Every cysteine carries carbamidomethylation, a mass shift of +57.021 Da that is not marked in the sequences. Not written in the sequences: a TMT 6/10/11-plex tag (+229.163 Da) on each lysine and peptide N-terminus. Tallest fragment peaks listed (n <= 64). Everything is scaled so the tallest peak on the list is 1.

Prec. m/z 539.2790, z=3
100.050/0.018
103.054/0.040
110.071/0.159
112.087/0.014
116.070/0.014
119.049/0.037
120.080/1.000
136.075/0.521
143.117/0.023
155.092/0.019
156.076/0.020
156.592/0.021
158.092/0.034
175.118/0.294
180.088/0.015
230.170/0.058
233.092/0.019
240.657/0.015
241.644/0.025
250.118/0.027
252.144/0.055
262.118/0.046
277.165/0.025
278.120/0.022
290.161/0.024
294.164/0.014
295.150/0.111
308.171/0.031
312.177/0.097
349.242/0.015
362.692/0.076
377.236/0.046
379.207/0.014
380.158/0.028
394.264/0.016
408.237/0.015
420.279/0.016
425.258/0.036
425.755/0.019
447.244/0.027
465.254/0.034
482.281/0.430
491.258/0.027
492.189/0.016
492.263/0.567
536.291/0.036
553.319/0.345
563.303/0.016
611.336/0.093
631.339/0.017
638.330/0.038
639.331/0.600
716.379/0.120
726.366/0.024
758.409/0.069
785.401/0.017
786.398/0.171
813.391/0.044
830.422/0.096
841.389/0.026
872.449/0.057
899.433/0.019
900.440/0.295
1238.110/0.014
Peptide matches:
#1 FDFFNYAGIHR - very high
Elemental formula: C75[13C]4H107N18[15N]O18 | Calculated mass: 1614.8146 Da | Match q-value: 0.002 | Observed mass: 1614.815 Da | Order taken from the database: none
Annotated peaks:
100.050/0.018 unassigned
103.054/0.040 unassigned
110.071/0.159 immonium H
112.087/0.014 immonium R-NH3
116.070/0.014 unassigned
119.049/0.037 unassigned
120.080/1.000 immonium F
136.075/0.521 immonium Y
143.117/0.023 unassigned
155.092/0.019 unassigned
156.076/0.020 unassigned
156.592/0.021 y2++
158.092/0.034 y1-NH3
175.118/0.294 y1
180.088/0.015 unassigned
230.170/0.058 intact tag
233.092/0.019 unassigned
240.657/0.015 unassigned
241.644/0.025 y4++
250.118/0.027 unassigned
252.144/0.055 unassigned
262.118/0.046 int(FN)
277.165/0.025 y5++
278.120/0.022 unassigned
290.161/0.024 unassigned
294.164/0.014 y2-H2O
295.150/0.111 y2-NH3
308.171/0.031 int(GIH)
312.177/0.097 y2
349.242/0.015 a1
362.692/0.076 unassigned
377.236/0.046 b1
379.207/0.014 int(AGIH)
380.158/0.028 unassigned
394.264/0.016 unassigned
408.237/0.015 y3-NH3
420.279/0.016 unassigned
425.258/0.036 y3
425.755/0.019 unassigned
447.244/0.027 unassigned
465.254/0.034 y4-NH3
482.281/0.430 y4
491.258/0.027 unassigned
492.189/0.016 unassigned
492.263/0.567 b2
536.291/0.036 y5-NH3
553.319/0.345 y5
563.303/0.016 unassigned
611.336/0.093 a3
631.339/0.017 unassigned
638.330/0.038 unassigned
639.331/0.600 b3
716.379/0.120 y6
726.366/0.024 unassigned
758.409/0.069 unassigned
785.401/0.017 unassigned
786.398/0.171 b4
813.391/0.044 y7-NH3
830.422/0.096 y7
841.389/0.026 unassigned
872.449/0.057 a5
899.433/0.019 unassigned
900.440/0.295 b5
1238.110/0.014 unassigned

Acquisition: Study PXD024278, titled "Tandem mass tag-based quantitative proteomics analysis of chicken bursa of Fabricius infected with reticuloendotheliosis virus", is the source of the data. Taxon: Gallus gallus. Sample conditions: strain: specific-pathogen-free chicken; material: bursa of Fabricius; fraction: 5. The protease here was trypsin. Acquisition details: instrument Q Exactive Plus, fragmentation HCD.